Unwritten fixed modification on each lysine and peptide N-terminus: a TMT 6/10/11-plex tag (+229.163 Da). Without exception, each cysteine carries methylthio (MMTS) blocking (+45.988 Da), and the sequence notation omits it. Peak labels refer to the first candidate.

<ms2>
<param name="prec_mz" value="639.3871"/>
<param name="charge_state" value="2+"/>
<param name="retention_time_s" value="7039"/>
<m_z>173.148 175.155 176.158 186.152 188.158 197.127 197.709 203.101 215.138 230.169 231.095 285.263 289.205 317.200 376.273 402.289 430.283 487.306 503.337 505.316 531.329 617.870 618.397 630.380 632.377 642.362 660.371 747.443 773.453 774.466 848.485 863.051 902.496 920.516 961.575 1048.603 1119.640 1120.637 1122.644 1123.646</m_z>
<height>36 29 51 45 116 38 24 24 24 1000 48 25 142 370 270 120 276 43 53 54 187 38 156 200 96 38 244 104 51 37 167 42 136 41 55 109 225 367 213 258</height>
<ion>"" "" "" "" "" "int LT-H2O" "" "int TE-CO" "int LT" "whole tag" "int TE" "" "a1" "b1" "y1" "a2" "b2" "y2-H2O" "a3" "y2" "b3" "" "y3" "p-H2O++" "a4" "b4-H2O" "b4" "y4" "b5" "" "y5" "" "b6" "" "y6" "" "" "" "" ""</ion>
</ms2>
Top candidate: SLTEIEK
Certainty: 99%
Other contenders: none
PTMs: only the fixed ones; Intensity explained: 70%; Backbone bonds with an ion: 6 of 6

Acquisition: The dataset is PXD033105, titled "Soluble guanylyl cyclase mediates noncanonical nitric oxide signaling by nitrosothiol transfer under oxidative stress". Species in the dataset: Mus musculus and Rattus norvegicus. Digestion enzyme: trypsin. The instrument was Q Exactive HF.